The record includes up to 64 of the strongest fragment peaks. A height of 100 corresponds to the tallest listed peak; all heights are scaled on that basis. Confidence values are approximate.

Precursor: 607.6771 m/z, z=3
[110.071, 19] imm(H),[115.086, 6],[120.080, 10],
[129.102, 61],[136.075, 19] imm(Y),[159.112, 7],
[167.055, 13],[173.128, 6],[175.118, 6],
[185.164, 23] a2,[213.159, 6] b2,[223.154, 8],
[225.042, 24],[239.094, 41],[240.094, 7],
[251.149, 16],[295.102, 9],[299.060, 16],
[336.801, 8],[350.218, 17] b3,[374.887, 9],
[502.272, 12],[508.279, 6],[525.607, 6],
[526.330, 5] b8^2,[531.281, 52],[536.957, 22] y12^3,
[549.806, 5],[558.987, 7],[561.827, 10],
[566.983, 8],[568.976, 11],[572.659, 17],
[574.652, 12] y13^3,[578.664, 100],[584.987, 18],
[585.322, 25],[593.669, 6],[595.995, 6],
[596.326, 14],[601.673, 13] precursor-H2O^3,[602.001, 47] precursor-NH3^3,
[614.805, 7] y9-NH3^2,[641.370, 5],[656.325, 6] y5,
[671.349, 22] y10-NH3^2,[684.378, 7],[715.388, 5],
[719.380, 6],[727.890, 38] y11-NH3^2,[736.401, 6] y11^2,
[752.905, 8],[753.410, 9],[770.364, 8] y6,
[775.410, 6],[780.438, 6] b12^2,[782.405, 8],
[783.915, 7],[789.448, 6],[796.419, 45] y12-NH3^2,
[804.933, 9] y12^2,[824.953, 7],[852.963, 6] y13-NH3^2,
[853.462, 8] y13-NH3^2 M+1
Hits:
1. VLHLLRYRNWHARS (prob. 90%)
PTMs: none
Molecular formula: C83H129N29O18
Calculated mass: 1820.0070 Da
Precursor error: +1.3 ppm
Matched intensity: 36%
Backbone bonds with an ion: 6 of 13
From protein: Calsyntenin-1 (CLSTN1, O94985)
Residues: 771-784
Protein's organism: Homo sapiens
Precursor neutral mass: 1820.009 Da

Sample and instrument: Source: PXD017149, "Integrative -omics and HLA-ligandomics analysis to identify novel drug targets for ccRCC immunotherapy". Source organism: Homo sapiens. HLA ligandomics of clear cell renal cell carcinoma tumors, paired non-tumor kidney tissue and benign tissues was used to find tumor-exclusive HLA-presented peptides. These were intersected with ccRCC-enriched pathway genes from transcriptomics to propose immunotherapy targets. Recorded for this sample: material: tumor tissue; clinical group: clear cell renal cell carcinoma; extract: HLA class II peptides (Tü39 and L243 immunoprecipitation). Protease treatment was omitted before the peptides were measured. Fragmentation by HCD; spectra measured on LTQ Orbitrap.